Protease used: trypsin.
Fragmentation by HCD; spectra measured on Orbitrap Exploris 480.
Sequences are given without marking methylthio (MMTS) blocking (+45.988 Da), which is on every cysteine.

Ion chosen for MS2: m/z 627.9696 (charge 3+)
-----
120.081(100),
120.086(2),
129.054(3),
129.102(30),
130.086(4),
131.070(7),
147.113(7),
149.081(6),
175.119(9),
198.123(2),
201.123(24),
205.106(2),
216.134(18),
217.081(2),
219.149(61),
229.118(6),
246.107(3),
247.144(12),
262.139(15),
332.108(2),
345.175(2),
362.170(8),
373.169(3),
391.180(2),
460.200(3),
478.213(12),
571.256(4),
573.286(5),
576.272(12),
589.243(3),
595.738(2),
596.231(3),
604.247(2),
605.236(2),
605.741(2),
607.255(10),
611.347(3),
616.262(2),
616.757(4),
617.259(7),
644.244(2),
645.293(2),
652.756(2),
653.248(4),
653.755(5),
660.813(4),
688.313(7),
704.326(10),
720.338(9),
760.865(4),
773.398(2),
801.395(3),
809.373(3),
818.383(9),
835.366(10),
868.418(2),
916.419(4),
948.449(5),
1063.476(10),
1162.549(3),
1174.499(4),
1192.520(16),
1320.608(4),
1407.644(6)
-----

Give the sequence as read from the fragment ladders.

For precursor m/z 627.9696 and charge 3+: neutral mass 1880.887 Da.

y ions read from the C-terminal end; the starting point is water plus a proton (19.018):
y1 147.113: +128.095 = K
y2 262.139: +115.026 = D
y3 391.180: +129.041 = E
y4 478.213: +87.033 = S
y5 607.255: +129.042 = E
y6 720.338: +113.083 = L/I
y7 835.366: +115.028 = D
y8 948.449: +113.083 = L/I
y9 1063.476: +115.027 = D
y10 1192.520: +129.044 = E
y11 1320.608: +128.088 = K
y12 1407.644: +87.036 = S
Step from the last y ion to MH+: 474.25 = an unresolved gap

b ladder, read from the N-terminal end, beginning with a proton (1.007):
b2 247.144: +246.137 = a gap consistent with F + V
b3 362.170: +115.026 = D
b ion 1162.549: +800.379 = an unresolved gap

Between the cleavages of b 362.170 and y 1407.644, by the precursor mass: 113.09 = L/I

So far the sequence reads [246.137]DLSKEDLDLESEDK, with masses in place of the unread parts. Read L as L or I.

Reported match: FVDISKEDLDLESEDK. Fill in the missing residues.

The gap of 246.137 is FV, calculated 246.137.
Its calculated mass is 1880.889 Da, and the precursor gives 1880.887.

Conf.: 0.99
Explained peaks:
120.081	F immonium
129.102	y1-H2O
130.086	y1-NH3
147.113	y1
198.123	int(SK-H2O)
201.123	int(IS)
216.134	int(SK)
217.081	int(ES)
219.149	a2
229.118	int(DI)
247.144	b2
262.139	y2
332.108	int(SED)
345.175	int(SKE)
362.170	b3
373.169	y3-H2O
391.180	y3
460.200	y4-H2O
478.213	y4
589.243	y5-H2O
607.255	y5
660.813	y11^2
704.326	y12^2
720.338	y6
760.865	y13^2
809.373	y14-H2O^2
818.383	y14^2
835.366	y7
948.449	y8
1063.476	y9
1162.549	b10
1174.499	y10-H2O
1192.520	y10
1320.608	y11
1407.644	y12